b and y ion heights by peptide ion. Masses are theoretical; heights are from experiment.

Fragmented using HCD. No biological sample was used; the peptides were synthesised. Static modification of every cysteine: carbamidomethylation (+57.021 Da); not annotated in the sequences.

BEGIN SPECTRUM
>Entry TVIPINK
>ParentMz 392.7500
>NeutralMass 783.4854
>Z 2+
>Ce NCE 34
No.,m/e,int %,Ion
1,147.113,52,y1+
2,201.123,18,b2+
3,261.156,77,y2+
4,314.207,95,b3+
5,411.260,4,b4+
6,471.293,100,y4+
7,584.377,14,y5+
END SPECTRUM

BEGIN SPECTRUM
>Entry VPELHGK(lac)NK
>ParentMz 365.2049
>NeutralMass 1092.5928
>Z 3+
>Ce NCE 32
No.,m/e,int %,Ion
1,147.113,18,y1+
2,197.128,3,b2+
3,231.140,1,y3++
4,259.650,1,y4++
5,261.156,8,y2+
6,288.661,1,b5++
7,326.171,2,b3+
8,328.180,13,y5++
9,384.722,14,y6++
10,449.243,15,y7++
11,461.272,7,y3+
12,474.251,1,b8++
13,497.769,100,y8++
14,518.293,32,y4+
15,633.336,1,b6+
16,655.352,19,y5+
17,768.436,16,y6+
18,897.479,7,y7+
END SPECTRUM

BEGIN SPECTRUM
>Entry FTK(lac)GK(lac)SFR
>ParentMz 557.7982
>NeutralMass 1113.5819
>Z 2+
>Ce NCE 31
No.,m/e,int %,Ion
1,175.119,19,y1+
2,249.123,15,b2+
3,322.187,7,y2+
4,409.219,24,y3+
5,433.740,31,y6++
6,449.239,4,b3+
7,484.264,22,y7++
8,506.261,2,b4+
9,609.336,11,y4+
10,666.357,100,y5+
11,706.377,1,b5+
12,793.409,2,b6+
13,866.473,73,y6+
14,967.521,22,y7+
END SPECTRUM

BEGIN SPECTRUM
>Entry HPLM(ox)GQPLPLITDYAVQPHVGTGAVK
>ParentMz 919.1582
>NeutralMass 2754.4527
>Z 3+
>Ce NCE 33
No.,m/e,int %,Ion
1,147.113,16,y1+
2,235.119,39,b2+
3,246.181,5,y2+
4,317.218,2,y3+
5,340.663,13,b6++
6,348.203,2,b3+
7,374.240,3,y4+
8,384.722,4,y8++
9,389.189,20,b7++
10,433.248,16,y9++
11,445.731,16,b8++
12,475.287,4,y5+
13,494.258,24,b9++
14,497.277,2,y10++
15,532.309,28,y6+
16,550.800,10,b10++
17,607.342,14,b11++
18,631.377,19,y7+
19,657.866,3,b12++
20,663.862,4,y13++
21,680.318,42,b6+
22,715.379,2,b13++
23,768.436,18,y8+
24,777.371,2,b7+
25,796.911,2,b14++
26,865.489,100,y9+
27,890.455,70,b8+
28,933.510,4,y18++
29,993.548,14,y10+
30,1092.616,23,y11+
31,1100.592,35,b10+
32,1163.653,23,y12+
33,1213.676,11,b11+
34,1326.716,11,y13+
35,1429.751,8,b13+
36,1441.743,12,y14+
37,1542.791,23,y15+
38,1655.875,3,y16+
39,1663.851,2,b15+
40,1768.959,2,y17+
41,1866.012,7,y18+
END SPECTRUM

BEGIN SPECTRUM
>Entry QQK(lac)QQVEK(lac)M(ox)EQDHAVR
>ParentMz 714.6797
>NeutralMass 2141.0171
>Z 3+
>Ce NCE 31
No.,m/e,int %,Ion
1,175.119,100,y1+
2,241.645,3,y4++
3,257.124,25,b2+
4,274.187,8,y2+
5,293.153,6,b4++
6,299.159,3,y5++
7,345.224,23,y3+
8,363.188,57,y6++
9,457.241,19,b3+
10,482.283,16,y4+
11,585.299,18,b4+
12,597.310,26,y5+
13,601.285,11,y9++
14,665.806,51,y10++
15,709.335,6,b10++
16,713.358,6,b5+
17,725.369,13,y6+
18,779.370,6,y12++
19,854.411,13,y7+
20,943.457,4,y14++
21,1001.447,14,y8+
22,1007.487,1,y15++
23,1201.563,11,y9+
24,1288.620,2,b9+
25,1429.674,2,y11+
END SPECTRUM

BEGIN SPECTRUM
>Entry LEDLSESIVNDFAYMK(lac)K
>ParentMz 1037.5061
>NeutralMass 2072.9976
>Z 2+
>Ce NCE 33
No.,m/e,int %,Ion
1,147.113,6,y1+
2,243.134,30,b2+
3,347.229,47,y2+
4,358.161,100,b3+
5,471.245,5,b4+
6,478.269,42,y3+
7,558.277,7,b5+
8,641.333,38,y4+
9,712.370,19,y5+
10,774.352,8,b7+
11,859.438,22,y6+
12,974.465,15,y7+
13,1088.508,36,y8+
14,1187.577,47,y9+
15,1300.661,14,y10+
16,1387.693,21,y11+
17,1516.735,11,y12+
18,1603.767,18,y13+
19,1716.851,7,y14+
END SPECTRUM

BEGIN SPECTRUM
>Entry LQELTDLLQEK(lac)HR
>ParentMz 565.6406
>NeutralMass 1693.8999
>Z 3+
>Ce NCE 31
No.,m/e,int %,Ion
1,156.593,2,y2++
2,175.119,48,y1+
3,242.150,79,b2+
4,256.651,2,y3++
5,312.178,41,y2+
6,321.172,3,y4++
7,371.193,27,b3+
8,385.201,9,y5++
9,441.743,15,y6++
10,484.277,4,b4+
11,498.285,26,y7++
12,512.294,31,y3+
13,555.799,21,y8++
14,585.324,3,b5+
15,606.323,49,y9++
16,641.337,56,y4+
17,662.865,46,y10++
18,692.372,2,b11++
19,700.351,11,b6+
20,727.386,71,y11++
21,760.901,1,b12++
22,769.395,100,y5+
23,791.415,10,y12++
24,813.435,3,b7+
25,882.479,63,y6+
26,995.563,16,y7+
27,1054.578,1,b9+
28,1110.590,19,y8+
29,1211.638,21,y9+
30,1324.722,3,y10+
END SPECTRUM

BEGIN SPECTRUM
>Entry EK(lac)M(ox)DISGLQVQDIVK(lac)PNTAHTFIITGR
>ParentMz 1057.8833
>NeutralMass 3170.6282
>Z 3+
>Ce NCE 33
No.,m/e,int %,Ion
1,175.119,10,y1+
2,232.140,4,y2+
3,330.166,12,b2+
4,333.188,9,y3+
5,446.272,12,y4+
6,472.769,2,y8++
7,477.201,4,b3+
8,559.356,6,y5+
9,592.228,5,b4+
10,664.359,25,y12++
11,705.312,7,b5+
12,706.425,6,y6+
13,764.418,17,y13++
14,807.472,11,y7+
15,849.366,2,b7+
16,944.531,13,y8+
17,962.450,4,b8+
18,992.037,2,y17++
19,1015.568,7,y9+
20,1116.616,4,y10+
21,1230.659,6,y11+
22,1234.169,4,y22++
23,1327.712,100,y12+
24,1527.828,26,y13+
25,1626.896,16,y14+
26,1739.980,5,y15+
27,1983.066,2,y17+
END SPECTRUM

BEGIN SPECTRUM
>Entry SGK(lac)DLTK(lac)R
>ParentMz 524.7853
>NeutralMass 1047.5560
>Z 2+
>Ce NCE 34
No.,m/e,int %,Ion
1,145.061,5,b2+
2,175.119,13,y1+
3,287.148,1,b5++
4,295.187,1,y4++
5,345.177,29,b3+
6,375.235,10,y2+
7,452.759,10,y6++
8,460.204,8,b4+
9,476.283,31,y3+
10,481.269,1,y7++
11,573.288,1,b5+
12,589.367,38,y4+
13,674.336,1,b6+
14,704.394,100,y5+
15,904.510,11,y6+
16,961.531,4,y7+
END SPECTRUM

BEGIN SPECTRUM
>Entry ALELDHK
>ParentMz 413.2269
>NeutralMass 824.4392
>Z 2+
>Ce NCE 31
No.,m/e,int %,Ion
1,147.113,19,y1+
2,185.128,65,b2+
3,284.172,62,y2+
4,314.171,10,b3+
5,321.166,4,y5++
6,377.708,26,y6++
7,399.199,16,y3+
8,427.255,1,b4+
9,512.283,35,y4+
10,542.282,1,b5+
11,641.325,100,y5+
12,679.341,2,b6+
13,754.409,13,y6+
END SPECTRUM